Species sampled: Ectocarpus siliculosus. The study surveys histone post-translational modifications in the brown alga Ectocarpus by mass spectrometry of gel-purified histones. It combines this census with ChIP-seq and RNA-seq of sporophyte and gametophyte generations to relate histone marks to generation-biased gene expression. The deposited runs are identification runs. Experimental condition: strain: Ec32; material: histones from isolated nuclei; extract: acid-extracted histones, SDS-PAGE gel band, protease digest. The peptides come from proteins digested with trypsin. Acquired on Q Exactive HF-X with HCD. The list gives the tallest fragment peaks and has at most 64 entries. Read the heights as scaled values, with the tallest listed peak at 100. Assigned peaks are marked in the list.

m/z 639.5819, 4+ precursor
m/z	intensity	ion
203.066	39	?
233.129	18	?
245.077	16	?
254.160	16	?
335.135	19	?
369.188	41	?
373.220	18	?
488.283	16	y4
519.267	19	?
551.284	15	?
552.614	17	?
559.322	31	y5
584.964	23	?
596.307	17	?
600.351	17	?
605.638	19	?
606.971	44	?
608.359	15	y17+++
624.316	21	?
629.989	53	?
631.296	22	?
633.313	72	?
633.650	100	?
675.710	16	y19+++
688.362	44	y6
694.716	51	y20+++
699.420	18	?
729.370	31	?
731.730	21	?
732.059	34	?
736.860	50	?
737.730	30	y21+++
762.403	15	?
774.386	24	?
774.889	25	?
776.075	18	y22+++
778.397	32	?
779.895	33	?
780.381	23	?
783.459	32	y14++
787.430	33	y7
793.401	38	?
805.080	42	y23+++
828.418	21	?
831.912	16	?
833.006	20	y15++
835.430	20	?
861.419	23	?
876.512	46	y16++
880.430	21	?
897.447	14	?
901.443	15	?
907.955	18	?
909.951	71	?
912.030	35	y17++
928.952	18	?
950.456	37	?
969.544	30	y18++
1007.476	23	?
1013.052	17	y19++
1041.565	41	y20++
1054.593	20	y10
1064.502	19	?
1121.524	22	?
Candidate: AASDEGSDASVNLRKPAVVEAIAER, probability 99%
Modified residues: none
Theoretical neutral mass: 2554.2987 Da
Intensity explained: 29%
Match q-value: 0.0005
Taxon: Ectocarpus siliculosus
Observed mass: 2554.298 Da
Cleavage: one end was not made by the enzyme
Order not shown by the fragments: N12-K15, P16-V18, I22-R25